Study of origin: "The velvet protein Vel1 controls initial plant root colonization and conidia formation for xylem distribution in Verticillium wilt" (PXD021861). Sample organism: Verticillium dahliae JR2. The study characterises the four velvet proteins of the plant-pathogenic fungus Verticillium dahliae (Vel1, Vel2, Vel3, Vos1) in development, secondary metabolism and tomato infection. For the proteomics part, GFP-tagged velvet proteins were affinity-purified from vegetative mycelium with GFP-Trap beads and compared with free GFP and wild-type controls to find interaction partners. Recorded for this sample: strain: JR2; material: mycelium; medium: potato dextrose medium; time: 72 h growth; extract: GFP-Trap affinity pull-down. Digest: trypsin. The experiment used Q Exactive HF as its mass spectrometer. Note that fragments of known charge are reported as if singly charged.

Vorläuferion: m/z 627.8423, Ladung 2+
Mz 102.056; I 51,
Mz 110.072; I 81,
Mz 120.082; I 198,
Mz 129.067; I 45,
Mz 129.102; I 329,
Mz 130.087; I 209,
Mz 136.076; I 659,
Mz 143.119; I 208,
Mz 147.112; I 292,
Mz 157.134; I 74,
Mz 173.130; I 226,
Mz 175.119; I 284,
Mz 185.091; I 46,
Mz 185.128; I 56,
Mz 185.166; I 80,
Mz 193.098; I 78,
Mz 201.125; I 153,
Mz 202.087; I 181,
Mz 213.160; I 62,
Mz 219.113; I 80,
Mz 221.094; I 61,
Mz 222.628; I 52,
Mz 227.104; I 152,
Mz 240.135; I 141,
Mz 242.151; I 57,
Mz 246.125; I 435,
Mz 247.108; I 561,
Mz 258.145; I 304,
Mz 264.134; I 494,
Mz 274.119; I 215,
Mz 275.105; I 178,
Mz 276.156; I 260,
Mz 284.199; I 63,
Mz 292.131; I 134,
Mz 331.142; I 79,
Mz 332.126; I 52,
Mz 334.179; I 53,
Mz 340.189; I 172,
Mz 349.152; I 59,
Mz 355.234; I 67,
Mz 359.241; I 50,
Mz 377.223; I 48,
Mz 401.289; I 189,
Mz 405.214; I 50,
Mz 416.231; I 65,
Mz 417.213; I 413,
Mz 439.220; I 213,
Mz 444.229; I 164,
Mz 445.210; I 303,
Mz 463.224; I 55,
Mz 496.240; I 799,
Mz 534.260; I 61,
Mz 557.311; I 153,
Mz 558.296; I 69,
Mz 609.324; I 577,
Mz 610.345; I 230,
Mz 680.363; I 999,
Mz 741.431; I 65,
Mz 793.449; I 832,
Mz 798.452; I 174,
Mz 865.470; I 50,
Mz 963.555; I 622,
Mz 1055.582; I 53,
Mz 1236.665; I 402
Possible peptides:
1. QYGLLALGYEK, very high, 99%
PTMs: none
Molecular formula: C59H91N13O17
Calculated monoisotopic mass: 1253.6656 Da
Precursor error: +3.6 ppm
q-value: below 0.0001
Observed mass: 1253.670 Da
Order not shown by the fragments: Q1-Y2
Peaks accounted for:
imm(E): 102.056
y1-H2O: 129.102
y1-NH3: 130.087
imm(Y): 136.076
y1: 147.112
int(LA-CO): 157.134
int(LA): 185.128
int(YG-CO): 193.098
int(YG): 221.094
int(ALG): 242.151
y2-H2O: 258.145
a2: 264.134
b2-H2O: 274.119
b2-NH3: 275.105
y2: 276.156
int(GLL): 284.199
b2: 292.131
b3-H2O: 331.142
b3-NH3: 332.126
int(YGL): 334.179
b3: 349.152
int(GLLA): 355.234
int(ALGY): 405.214
y3: 439.220
b4-H2O: 444.229
b4-NH3: 445.210
y4: 496.240
b5-H2O: 557.311
b5-NH3: 558.296
y5: 609.324
y6: 680.363
b7-H2O: 741.431
y7: 793.449
b8-H2O: 798.452
y9: 963.555